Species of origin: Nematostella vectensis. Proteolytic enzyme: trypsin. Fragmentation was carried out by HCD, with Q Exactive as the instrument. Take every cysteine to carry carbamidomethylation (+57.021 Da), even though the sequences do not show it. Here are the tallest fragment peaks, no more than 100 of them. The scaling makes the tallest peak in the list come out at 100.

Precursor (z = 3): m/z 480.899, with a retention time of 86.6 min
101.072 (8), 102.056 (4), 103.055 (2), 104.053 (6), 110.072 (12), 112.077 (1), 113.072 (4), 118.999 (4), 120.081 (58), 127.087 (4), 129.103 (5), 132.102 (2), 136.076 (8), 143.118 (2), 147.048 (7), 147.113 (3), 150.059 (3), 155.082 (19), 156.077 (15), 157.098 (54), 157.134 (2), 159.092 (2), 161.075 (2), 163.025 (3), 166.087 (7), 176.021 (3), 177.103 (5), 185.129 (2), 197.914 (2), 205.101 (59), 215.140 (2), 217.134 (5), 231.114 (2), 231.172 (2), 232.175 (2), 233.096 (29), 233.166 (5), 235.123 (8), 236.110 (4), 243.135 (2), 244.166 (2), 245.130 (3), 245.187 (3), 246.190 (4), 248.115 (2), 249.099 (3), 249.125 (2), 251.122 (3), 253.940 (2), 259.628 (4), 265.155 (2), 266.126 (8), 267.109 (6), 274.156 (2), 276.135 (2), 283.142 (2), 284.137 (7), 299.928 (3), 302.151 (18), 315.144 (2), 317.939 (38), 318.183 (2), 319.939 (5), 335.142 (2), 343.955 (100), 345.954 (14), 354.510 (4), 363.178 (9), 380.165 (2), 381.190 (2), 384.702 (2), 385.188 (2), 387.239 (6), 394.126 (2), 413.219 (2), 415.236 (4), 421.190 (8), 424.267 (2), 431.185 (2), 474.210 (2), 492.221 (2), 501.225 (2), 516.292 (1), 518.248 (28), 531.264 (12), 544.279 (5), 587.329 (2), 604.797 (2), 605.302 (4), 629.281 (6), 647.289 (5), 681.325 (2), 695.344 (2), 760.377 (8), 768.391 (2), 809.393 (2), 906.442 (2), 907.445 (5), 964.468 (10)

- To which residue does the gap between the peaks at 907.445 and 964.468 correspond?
  Gap: 57.023 | Match: glycine (G) | Residue mass: 57.021

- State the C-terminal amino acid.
  Histidine (H).

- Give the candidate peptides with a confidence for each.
  TMFPGFIEPHQH
Probability: 99%

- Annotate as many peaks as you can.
  a2 = 205.10, imm(F) = 120.08, b2 = 233.10, y4 = 518.25, int. FPG = 302.15, y1 = 156.08, imm(H) = 110.07, y9^2 = 531.26, y8 = 964.47, int. PHQ = 363.18, y2-18 = 266.13, y6 = 760.38, imm(Q) = 101.07, y2 = 284.14, y5-18 = 629.28, y2-17 = 267.11, imm(M) = 104.05, y7 = 907.45, y5 = 647.29, int. PGFIE = 544.28, y4^2 = 259.63, int. PGFI = 415.24, y9^3 = 354.51, imm(E) = 102.06, y5-18^2 = 315.14, y10^2 = 604.80, b3 = 380.17, int. GFI = 318.18, y4-17 = 501.23, int. EPHQ = 492.22